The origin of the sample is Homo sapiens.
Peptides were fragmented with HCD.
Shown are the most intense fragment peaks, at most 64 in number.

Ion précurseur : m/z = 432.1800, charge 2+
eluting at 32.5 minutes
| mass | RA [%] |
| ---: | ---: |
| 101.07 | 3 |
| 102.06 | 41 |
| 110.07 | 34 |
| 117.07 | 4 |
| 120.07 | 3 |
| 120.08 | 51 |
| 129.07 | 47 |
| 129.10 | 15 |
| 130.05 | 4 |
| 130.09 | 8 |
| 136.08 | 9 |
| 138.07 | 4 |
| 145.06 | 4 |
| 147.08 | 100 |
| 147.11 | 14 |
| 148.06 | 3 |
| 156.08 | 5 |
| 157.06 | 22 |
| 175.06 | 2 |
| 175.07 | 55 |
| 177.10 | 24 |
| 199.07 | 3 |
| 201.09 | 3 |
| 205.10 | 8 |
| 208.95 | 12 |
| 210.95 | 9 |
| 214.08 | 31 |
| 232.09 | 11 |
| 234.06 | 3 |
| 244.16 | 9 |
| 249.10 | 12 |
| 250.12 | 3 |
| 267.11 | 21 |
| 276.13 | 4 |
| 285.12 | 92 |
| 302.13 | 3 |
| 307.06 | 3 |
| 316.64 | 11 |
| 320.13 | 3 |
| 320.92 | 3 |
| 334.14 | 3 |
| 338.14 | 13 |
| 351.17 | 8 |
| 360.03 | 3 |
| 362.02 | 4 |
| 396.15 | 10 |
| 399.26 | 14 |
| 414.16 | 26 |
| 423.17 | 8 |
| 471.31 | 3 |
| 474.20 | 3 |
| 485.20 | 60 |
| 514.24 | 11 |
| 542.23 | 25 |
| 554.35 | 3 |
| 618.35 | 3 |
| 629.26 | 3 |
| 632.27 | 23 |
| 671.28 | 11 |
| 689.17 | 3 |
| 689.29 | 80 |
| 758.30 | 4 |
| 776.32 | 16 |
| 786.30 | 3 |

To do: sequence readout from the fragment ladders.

Precursor record: m/z 432.1800 | charge 2+ | neutral mass 862.345 Da.

y ions, from the C-terminus, starting at water plus a proton (19.018):
y1 148.06: +129.04 = E
y2 285.12: +137.06 = H
y3 414.16: +129.04 = a gap consistent with E
y4 485.20: +71.04 = A
y5 632.27: +147.07 = F
y6 689.29: +57.02 = G
y7 776.32: +87.03 = S
Gap between the last y ion and the whole peptide (MH+): 87.03 = S

The b series is read from the N-terminus and starts from a proton (1.007):
b2 175.07: +174.06 = a gap consistent with S + S
b3 232.09: +57.02 = G

These steps get as far as SSGFA[129.04]HE, leaving the gaps open.

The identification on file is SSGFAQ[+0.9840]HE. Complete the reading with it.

129.04: Q[+0.9840], 129.043 by calculation
Calculated mass 862.346 Da; observed 862.345 Da.

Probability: 99%
Interpreted peaks: y(1) (148.06); y(2) (285.12); y(3) (414.16); y(4) (485.20); y(5) (632.27); y(5)^2 (316.64); y(6) (689.29); y(7) (776.32); b(2) (175.07); b(3) (232.09); y(1)-H2O (130.05); y(2)-H2O (267.11); y(3)-H2O (396.15); y(6)-H2O (671.28); y(7)-H2O (758.30); b(2)-H2O (157.06); b(3)-H2O (214.08); a(2) (147.08); p-H2O^2 (423.17); internal SG-CO (117.07); internal SG (145.06); internal GF-CO (177.10); internal AQ[+0.9840] (201.09); internal GF (205.10); internal AQ[+0.9840]H (338.14); imm. E (102.06); imm. H (110.07); imm. F (120.08)